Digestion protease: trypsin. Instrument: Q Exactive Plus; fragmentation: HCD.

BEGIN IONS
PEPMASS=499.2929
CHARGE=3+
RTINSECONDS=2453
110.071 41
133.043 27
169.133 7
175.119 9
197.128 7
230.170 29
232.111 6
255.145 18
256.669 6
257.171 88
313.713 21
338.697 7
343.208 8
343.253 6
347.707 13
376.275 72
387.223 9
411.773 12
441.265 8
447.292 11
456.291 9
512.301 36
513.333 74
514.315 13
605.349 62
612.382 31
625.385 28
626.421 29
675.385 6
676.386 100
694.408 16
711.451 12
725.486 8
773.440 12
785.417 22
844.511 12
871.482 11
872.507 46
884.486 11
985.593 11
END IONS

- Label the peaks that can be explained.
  {"175.119": "y1", "343.208": "y3", "456.291": "y4", "612.382": "y6", "711.451": "y7", "871.482": "y8", "441.265": "b2", "512.301": "b3", "625.385": "b4", "785.417": "b5", "884.486": "b6", "255.145": "y2-NH3", "133.043": "immonium C(cam)", "230.170": "cleaved tag"}

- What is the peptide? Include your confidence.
  (+229.16)-PNAIC(+57.02)VVGLAPR
Reliability: 99%

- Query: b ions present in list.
  b2, b3, b4, b5 and b6.